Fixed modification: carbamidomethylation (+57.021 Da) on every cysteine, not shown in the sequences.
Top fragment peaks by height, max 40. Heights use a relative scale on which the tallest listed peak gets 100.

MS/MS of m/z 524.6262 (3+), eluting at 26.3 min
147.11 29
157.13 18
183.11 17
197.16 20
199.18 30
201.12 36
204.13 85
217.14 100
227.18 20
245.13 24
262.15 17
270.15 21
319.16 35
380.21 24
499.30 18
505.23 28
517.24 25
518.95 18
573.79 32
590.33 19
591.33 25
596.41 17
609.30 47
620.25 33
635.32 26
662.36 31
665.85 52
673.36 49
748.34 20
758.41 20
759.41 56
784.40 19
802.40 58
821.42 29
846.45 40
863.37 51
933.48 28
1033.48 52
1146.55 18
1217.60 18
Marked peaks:
m/z 147.11: y1 +K
m/z 204.13: y2 +G
m/z 319.16: y3 +N[Deamidated]
m/z 505.23: y5 +GE
m/z 620.25: y6 +D
m/z 748.34: y7 +K
m/z 863.37: y8 +D
m/z 1033.48: y10 +GI
m/z 517.24: y10++
m/z 1146.55: y11 +L
m/z 573.79: y11++
m/z 1217.60: y12 +A
m/z 609.30: y12++
m/z 665.85: y13++ +I
m/z 596.41: b6
m/z 518.95: parent-NH3+++
m/z 199.18: internal-LI-CO
m/z 227.18: internal-LI
Candidate peptides:
1) KLIALGIDKDGEN[Deamidated]GK (confidence 0.99)
Chemical formula: C68H118N18O24
Precursor error: +0.1 ppm
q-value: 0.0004
Source protein: Secretion system C-terminal sorting domain-containing protein (Fjoh_1188, A5FKP5)
Protein positions: 282-296
Organism: Flavobacterium johnsoniae
Neutral mass: 1570.857 Da
Order not fixed by the main ion series: K1-L2, G11-E12

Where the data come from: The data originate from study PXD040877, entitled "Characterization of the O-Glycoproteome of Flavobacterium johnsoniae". The sample originates from Flavobacterium johnsoniae UW101. Experimental condition: strain: UW101; extract: SDS-PAGE gel bands, trypsin digest. Proteolysis: trypsin. Instrument of acquisition: Orbitrap Fusion Lumos.